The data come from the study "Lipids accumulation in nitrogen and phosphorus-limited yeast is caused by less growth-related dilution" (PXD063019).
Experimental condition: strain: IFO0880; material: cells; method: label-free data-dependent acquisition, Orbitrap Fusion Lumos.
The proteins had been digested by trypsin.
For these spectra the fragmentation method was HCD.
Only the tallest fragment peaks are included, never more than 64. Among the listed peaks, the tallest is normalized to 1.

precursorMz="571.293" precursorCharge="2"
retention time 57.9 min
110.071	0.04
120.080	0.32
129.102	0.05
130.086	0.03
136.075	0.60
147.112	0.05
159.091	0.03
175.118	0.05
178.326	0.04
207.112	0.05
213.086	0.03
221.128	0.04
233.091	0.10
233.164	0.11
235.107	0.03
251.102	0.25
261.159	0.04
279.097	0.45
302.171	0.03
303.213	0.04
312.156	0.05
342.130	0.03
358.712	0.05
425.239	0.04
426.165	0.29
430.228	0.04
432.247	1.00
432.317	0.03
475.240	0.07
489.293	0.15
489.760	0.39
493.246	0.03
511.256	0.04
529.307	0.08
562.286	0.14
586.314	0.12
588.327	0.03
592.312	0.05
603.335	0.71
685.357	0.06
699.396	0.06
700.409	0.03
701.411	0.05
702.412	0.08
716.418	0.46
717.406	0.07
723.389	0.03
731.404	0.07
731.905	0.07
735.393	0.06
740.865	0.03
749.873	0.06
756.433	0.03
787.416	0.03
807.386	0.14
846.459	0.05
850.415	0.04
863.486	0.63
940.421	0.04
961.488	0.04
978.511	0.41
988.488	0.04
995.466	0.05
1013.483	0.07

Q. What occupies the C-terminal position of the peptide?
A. K = lysine.

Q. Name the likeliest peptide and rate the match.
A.
  YDFLNWRK: confident

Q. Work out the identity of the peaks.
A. immonium F 120.08, y1-H2O 129.10, y1-NH3 130.09, immonium Y 136.08, y1 147.11, immonium W 159.09, FL-CO internal 233.16, a2 251.10, FL internal 261.16, b2 279.10, y4 2+ 302.17, y2 303.21, y5 2+ 358.71, b3 426.17, y6 2+ 432.25, y3 489.29, y7 2+ 489.76, parent-H2O 2+ 562.29, y4-NH3 586.31, y4 603.34, y5-NH3 699.40, y5 716.42, y6-NH3 846.46, y6 863.49, y7-NH3 961.49, y7 978.51, b7 995.47

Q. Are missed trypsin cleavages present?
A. Uncut after R7; total 1.

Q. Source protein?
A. mannan endo-1,4-beta-mannosidase (FGENESH: predicted gene_14.27, A0A0K3CTR6, Rhodotorula toruloides), residues 262 to 269; number of other genes with the same peptide: 2.

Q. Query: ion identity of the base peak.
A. m/z 432.247 is identified as y6 2+, representing the last 6 residues (FLNWRK), charge 2+.